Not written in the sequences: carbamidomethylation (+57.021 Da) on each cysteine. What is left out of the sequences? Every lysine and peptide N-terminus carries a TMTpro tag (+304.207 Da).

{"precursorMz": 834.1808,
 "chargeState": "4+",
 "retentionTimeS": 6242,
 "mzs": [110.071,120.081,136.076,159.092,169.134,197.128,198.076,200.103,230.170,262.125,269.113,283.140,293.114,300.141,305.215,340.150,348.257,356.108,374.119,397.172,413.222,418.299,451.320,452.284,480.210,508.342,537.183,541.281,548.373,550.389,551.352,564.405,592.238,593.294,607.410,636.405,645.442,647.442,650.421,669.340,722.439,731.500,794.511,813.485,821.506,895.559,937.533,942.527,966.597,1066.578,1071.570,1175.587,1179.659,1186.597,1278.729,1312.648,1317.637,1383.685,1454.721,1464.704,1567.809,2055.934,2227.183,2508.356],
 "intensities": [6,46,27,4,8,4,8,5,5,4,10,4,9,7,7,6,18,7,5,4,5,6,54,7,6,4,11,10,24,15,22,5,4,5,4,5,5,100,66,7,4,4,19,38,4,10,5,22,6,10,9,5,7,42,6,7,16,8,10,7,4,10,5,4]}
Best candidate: FVVYEEDMFSDQNFLAQATFPVK
Confidence in the match: confident, 99%
Other contenders: none found
Mods: only the fixed ones; Formula: C143[13C]14H231N29[15N]4O44S; Precursor error: +0.5 ppm; Explained intensity: 69%; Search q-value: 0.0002; Precursor neutral mass: 3332.694 Da
Marked peaks:
immonium F 120.081
immonium Y 136.076
int PV-CO 169.134
int PV 197.128
int AQ 200.103
int YE 293.114
whole tag 305.215
int EED-H2O 356.108
int EED 374.119
y1 451.320
b1 452.284
int YEED 537.183
y2 550.389
b2 551.352
y3 647.442
b3 650.421
y4 794.511
b4 813.485
y5 895.559
b5 942.527
y6 966.597
b6 1071.570
b7 1186.597
b8 1317.637
b9 1464.704
b14 2055.934

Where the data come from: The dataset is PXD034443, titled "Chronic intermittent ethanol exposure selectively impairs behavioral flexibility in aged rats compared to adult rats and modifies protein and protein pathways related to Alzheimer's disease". Species of origin: Rattus norvegicus. Conditions of this sample: material: hippocampus; time: aged (70 weeks old at start); tmt mix: ethanol gavage and water gavage rats; fraction: 7. The protease here was trypsin. Acquisition instrument: Q Exactive HF.